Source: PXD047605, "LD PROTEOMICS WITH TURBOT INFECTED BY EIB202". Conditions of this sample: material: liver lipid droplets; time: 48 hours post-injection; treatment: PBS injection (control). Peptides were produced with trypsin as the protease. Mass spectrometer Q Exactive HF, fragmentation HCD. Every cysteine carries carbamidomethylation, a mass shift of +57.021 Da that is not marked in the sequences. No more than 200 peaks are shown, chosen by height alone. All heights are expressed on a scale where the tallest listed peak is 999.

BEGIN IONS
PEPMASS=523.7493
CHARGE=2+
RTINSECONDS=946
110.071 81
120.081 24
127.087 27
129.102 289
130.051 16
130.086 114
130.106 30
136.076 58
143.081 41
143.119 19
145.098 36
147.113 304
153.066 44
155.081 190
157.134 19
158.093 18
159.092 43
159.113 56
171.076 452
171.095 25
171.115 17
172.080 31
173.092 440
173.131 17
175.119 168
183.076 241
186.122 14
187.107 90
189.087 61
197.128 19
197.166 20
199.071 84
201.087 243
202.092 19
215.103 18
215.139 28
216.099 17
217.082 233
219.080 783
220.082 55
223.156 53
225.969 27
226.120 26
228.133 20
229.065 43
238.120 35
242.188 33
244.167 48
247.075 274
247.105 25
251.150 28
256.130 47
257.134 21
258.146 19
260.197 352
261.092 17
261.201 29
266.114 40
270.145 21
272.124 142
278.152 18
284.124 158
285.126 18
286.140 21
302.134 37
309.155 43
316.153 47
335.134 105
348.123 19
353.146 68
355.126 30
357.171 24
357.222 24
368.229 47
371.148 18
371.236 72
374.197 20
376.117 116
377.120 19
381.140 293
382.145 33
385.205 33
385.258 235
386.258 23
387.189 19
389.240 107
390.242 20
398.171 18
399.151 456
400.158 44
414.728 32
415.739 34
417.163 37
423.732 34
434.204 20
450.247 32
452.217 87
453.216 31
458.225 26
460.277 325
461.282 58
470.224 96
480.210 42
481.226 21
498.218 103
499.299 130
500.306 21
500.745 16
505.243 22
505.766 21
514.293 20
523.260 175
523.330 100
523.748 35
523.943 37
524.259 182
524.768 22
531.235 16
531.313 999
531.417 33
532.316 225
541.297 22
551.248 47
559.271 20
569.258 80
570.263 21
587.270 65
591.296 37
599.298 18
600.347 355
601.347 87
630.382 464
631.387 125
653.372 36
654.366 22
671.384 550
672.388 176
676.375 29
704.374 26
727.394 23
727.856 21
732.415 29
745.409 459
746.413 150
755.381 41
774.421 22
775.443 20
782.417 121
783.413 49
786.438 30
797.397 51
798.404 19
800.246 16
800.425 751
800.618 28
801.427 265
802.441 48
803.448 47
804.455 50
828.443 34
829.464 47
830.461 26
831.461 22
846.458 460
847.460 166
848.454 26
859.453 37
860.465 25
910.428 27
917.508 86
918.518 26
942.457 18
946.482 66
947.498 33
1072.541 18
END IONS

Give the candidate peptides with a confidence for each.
{"DMEATNPIR": "very high, 99%"}

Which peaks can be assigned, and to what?
219.080 -> a_2, 800.425 -> y_7, 671.384 -> y_6, 600.347 -> y_5, 247.075 -> b_2, 801.427 -> y_7 13C, 385.258 -> y_3, 672.388 -> y_6 13C, 175.119 -> y_1, 499.299 -> y_4, 782.417 -> y_7-H2O, 376.117 -> b_3, 601.347 -> y_5 13C, 220.082 -> a_2 13C, 783.413 -> y_7-H2O 13C, 368.229 -> y_3-NH3, 229.065 -> b_2-H2O, 653.372 -> y_6-H2O, 523.748 -> parent++, 386.258 -> y_3 13C, 500.306 -> y_4 13C, 348.123 -> a_3, 377.120 -> b_3 13C, 158.093 -> y_1-NH3
Further peaks fit a co-eluting peptide: EATDVAAEIK, charge 2, m/z 523.77; its peaks: 147.113 -> y_1, 201.087 -> b_2, 260.197 -> y_2, 302.134 -> b_3, 389.240 -> y_3, 417.163 -> b_4, 460.277 -> y_4, 531.313 -> y_5, 587.270 -> b_6, 630.382 -> y_6, 745.409 -> y_7, 846.458 -> y_8